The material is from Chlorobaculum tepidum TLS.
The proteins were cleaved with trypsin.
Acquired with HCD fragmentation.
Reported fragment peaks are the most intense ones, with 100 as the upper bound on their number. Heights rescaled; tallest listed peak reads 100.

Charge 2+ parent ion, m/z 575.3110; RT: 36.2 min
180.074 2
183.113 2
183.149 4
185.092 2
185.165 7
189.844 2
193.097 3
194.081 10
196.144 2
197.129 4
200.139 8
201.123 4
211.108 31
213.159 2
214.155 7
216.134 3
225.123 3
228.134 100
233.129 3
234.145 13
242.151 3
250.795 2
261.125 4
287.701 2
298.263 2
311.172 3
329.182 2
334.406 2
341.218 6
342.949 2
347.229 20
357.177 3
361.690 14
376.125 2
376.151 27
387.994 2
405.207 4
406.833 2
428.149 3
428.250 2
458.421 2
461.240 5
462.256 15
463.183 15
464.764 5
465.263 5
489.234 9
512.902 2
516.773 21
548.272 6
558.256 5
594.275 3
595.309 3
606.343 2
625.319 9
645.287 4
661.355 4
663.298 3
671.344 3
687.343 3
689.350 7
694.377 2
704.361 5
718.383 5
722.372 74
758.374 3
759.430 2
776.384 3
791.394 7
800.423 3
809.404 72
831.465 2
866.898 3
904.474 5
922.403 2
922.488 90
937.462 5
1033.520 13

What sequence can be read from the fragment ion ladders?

Neutral mass 1148.607 Da (precursor m/z 575.3110, 2+).

y ladder from the C-terminus, baseline water + proton = 19.018:
y2 234.145: +215.127 = possibly K + S
y3 347.229: +113.084 = L/I
y4 462.256: +115.027 = D
y5 625.319: +163.063 = Y
y6 722.372: +97.053 = P
y7 809.404: +87.032 = S
y8 922.488: +113.084 = L/I
Taking the last y ion from MH+ leaves 227.13 = possibly A + R, or L/I + N, or Q + V

b series, read from the N-terminus, starting from a proton (1.007):
b2 228.134: +227.127 = possibly A + R, or L/I + N, or Q + V
b3 341.218: +113.084 = L/I
b4 428.250: +87.032 = S

So far the sequence reads <227.127>LSPYDL<215.127>, with masses in place of the unread parts. I and L are not distinguished.

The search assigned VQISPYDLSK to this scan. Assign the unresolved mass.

- VQ: calculated 227.127, observed 227.127
- SK: calculated 215.127, observed 215.127
Whole peptide: calculated 1148.608 Da, measured 1148.607.

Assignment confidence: confident, 99%
Fragment assignments:
ion	m/z
y2	234.145
y3	347.229
y4	462.256
y5	625.319
y6	722.372
y6++	361.690
y7	809.404
y7++	405.207
y8	922.488
b2	228.134
b3	341.218
b4	428.250
y2-H2O	216.134
y6-H2O	704.361
y7-H2O	791.394
y8-H2O	904.474
y9-NH3	1033.520
y9-H2O++	516.773
b2-NH3	211.108
b6-NH3	671.344
a2	200.139
internal IS-H2O	183.113
internal SP	185.092
internal IS	201.123
internal QI-CO	214.155
internal PY-CO	233.129
internal QI	242.151
internal PY	261.125
internal QIS-H2O	311.172
internal QIS	329.182
internal PYD	376.151
internal ISPY	461.240
internal SPYD	463.183
internal PYDL	489.234